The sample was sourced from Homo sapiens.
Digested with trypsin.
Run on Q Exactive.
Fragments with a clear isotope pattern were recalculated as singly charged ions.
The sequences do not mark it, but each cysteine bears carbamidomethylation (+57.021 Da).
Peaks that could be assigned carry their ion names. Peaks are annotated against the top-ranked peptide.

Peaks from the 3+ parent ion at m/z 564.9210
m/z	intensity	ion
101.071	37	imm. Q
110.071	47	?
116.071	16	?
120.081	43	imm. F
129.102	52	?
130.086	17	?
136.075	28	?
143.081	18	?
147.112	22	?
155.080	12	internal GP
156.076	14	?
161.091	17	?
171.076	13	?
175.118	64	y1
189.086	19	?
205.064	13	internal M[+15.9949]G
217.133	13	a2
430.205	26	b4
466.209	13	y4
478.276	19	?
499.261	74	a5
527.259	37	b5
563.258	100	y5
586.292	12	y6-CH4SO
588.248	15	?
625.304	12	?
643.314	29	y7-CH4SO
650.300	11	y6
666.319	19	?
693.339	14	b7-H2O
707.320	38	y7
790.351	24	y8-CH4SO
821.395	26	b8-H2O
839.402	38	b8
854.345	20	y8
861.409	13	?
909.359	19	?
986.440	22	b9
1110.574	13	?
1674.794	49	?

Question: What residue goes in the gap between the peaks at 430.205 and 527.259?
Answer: The difference is 97.054, which corresponds to proline (P), residue mass 97.053.

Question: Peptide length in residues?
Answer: The peptide is 16 residues long.

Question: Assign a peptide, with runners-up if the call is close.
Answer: FPQGPPSQM[+15.9949]GSPM[+15.9949]GSR
How sure: very strong

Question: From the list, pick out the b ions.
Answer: b4, b5, b8 and b9.